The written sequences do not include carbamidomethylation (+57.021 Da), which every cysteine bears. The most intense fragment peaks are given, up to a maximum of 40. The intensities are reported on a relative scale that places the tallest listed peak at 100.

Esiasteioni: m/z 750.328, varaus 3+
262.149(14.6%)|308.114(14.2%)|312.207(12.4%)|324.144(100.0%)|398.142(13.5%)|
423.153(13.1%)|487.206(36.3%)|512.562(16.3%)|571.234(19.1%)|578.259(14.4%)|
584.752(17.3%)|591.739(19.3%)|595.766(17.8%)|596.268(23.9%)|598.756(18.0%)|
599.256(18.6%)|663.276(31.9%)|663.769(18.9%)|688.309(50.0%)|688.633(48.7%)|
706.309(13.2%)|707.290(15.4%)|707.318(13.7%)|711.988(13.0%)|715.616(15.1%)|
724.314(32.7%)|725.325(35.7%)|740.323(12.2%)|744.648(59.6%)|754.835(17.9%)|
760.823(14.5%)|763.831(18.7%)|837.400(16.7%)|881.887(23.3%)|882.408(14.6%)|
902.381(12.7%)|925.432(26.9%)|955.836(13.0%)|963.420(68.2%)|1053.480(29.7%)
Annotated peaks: 262.149 (y2 +SR), 724.314 (y6), 837.400 (y7 +L), 1053.480 (y9 +ES), 595.766 (y10++ +H), 881.887 (y15++), 963.420 (y16++ +Y), 324.144 (b2 +WH), 487.206 (b3 +Y), 598.756 (b9++), 663.276 (b10++ +E), 706.309 (y6-H2O), 707.290 (y6-NH3), 744.648 (precursor-NH3+++), 596.268 (y10++ iso1), 599.256 (b9++ iso1)
Leading candidate: WHYN(+0.98)EQSLHESLFGEESR, 0.45 or WHYNEQ(+0.98)SLHESLFGEESR, 0.35
These differ only in where the modification sits.
Measured neutral mass: 2247.962 Da

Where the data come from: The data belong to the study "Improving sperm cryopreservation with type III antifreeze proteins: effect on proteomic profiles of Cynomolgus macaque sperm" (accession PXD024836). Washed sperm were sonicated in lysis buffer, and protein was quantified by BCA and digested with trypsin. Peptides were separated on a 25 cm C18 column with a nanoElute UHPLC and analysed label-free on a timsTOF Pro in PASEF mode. The peptides result from digestion with trypsin. The instrument was timsTOF Pro.